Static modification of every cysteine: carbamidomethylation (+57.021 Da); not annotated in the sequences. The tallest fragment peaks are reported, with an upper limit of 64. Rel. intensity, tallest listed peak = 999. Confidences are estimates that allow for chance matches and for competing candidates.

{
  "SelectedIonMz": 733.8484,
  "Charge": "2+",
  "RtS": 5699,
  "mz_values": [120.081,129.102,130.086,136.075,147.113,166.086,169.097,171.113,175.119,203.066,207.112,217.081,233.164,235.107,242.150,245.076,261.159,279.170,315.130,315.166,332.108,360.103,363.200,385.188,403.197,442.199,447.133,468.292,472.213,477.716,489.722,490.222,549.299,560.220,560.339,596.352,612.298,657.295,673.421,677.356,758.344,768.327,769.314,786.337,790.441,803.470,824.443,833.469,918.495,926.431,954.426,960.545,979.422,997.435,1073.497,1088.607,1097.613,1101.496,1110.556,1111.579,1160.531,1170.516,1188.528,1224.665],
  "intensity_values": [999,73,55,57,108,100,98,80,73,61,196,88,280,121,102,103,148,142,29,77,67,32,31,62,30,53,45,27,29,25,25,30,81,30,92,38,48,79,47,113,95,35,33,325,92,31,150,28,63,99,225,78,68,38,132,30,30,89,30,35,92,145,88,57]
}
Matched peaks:
* 279.170 = y2
* 472.213 = b4
* 657.295 = b6
* 786.337 = b7
* 442.199 = b8^2
* 954.426 = b9
* 477.716 = b9^2
* 1101.496 = b10
* 1188.528 = b11
* 261.159 = y2-18
* 768.327 = b7-18
* 769.314 = b7-17
* 1170.516 = b11-18
* 758.344 = a7
* 926.431 = a9
* 1073.497 = a10
* 1160.531 = a11
* 315.130 = internal-EGQ
* 403.197 = internal-PAFS
* 120.081 = immonium F
Best match: ERGEGQEPAFSFL [near certain]
Modified residues: none
Chemical formula: C65H95N17O22
Precursor error: -1.0 ppm
Matched intensity: 48%
Protein: E3 ubiquitin-protein ligase BRE1A (RNF20, Q5VTR2)
Position in protein: 147-159
Neutral mass: 1465.682 Da

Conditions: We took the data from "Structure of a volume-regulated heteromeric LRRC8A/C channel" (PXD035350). The study's record names Homo sapiens and Mus musculus. Protease for the digest: trypsin. The experiment used Orbitrap Exploris 480 as its mass spectrometer.